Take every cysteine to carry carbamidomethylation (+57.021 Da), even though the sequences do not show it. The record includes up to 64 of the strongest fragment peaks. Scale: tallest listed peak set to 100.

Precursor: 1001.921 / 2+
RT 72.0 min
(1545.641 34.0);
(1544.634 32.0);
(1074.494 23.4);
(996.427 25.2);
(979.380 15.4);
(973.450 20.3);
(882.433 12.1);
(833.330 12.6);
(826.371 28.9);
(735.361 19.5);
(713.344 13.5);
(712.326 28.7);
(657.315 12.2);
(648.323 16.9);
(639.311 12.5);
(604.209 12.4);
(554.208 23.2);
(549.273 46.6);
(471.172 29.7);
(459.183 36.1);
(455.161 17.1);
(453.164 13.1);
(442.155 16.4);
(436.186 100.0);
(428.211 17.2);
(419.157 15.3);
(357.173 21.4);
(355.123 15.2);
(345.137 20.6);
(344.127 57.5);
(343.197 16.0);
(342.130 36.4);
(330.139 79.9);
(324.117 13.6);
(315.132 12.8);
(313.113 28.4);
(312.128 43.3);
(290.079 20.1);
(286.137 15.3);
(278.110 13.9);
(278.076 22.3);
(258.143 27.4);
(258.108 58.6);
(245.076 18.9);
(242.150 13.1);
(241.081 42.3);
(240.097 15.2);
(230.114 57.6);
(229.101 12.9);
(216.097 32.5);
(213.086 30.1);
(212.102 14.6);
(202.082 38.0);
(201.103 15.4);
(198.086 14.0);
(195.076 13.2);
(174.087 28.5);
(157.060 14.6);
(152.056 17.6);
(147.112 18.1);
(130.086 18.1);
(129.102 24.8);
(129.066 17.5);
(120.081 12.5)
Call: NSQEPDEETFNYICEK - firm
Monoisotopic mass: 2001.8262 Da; Bond coverage: 10 of 15; Protein's organism: Proteus mirabilis; Stretches of unproven order: N1-S2, P5-E8, C14-E15
Annotation: 147.112 y1, 436.186 y3, 549.273 y4, 712.326 y5, 826.371 y6, 973.450 y7, 1074.494 y8, 1544.634 y12, 202.082 b2, 330.139 b3, 459.183 b4, 129.102 y1-H2O, 130.086 y1-NH3, 258.143 y2-H2O, 419.157 y3-NH3, 312.128 b3-H2O, 313.113 b3-NH3, 442.155 b4-NH3, 174.087 a2, 324.117 internal-EPD-H2O, 342.130 internal-EPD, 345.137 internal-SQE, 471.172 internal-EPDE, 120.081 imm(F), 1545.641 y12 M+1

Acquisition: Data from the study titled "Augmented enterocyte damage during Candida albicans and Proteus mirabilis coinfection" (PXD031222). Species in the dataset: Candida albicans and Proteus mirabilis HI4320. Experimental condition: strain: HI4320; medium: KBM cell culture medium; treatment: none (unconditioned medium); time: 5 h. The enzyme used for digestion was trypsin. MS instrument: Q Exactive HF.